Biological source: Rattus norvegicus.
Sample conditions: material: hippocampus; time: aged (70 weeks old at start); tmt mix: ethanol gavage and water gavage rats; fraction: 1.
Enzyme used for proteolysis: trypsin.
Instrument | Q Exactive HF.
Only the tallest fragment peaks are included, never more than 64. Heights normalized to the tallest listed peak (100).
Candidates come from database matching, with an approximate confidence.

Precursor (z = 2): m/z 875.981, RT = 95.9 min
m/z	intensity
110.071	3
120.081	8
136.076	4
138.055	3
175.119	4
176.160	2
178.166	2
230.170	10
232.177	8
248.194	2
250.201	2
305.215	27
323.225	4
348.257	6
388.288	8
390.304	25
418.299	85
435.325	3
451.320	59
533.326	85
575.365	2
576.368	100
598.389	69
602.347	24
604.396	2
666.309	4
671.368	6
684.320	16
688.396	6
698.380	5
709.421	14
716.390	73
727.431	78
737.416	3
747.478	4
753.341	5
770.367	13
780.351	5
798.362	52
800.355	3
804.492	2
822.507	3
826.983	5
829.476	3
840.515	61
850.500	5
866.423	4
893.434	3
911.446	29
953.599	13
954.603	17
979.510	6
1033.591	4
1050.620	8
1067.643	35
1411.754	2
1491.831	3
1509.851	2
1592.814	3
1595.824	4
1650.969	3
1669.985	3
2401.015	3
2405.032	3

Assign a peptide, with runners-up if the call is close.
1. [TMTpro]-IDC[Trioxidation]NLLEFK[TMTpro] [good]

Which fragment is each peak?
451.320 -> y1 +K[TMTpro], 598.389 -> y2 +F, 727.431 -> y3 +E, 840.515 -> y4 +L, 953.599 -> y5 +L, 1067.643 -> y6 +N, 418.299 -> b1 +[TMTpro]-I, 533.326 -> b2 +D, 684.320 -> b3 +C[Trioxidation], 798.362 -> b4 +N, 911.446 -> b5 +L, 709.421 -> y3-H2O, 822.507 -> y4-H2O, 1050.620 -> y6-NH3, 666.309 -> b3-H2O, 780.351 -> b4-H2O, 893.434 -> b5-H2O, 390.304 -> a1, 770.367 -> a4, 120.081 -> Imm-F, 305.215 -> whole tag

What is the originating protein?
V-type proton ATPase subunit C 1 (Atp6v1c1, Q5FVI6), residues 374 to 382; the same sequence is also encoded elsewhere (other genes: 1).

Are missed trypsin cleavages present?
Missed cleavages: none.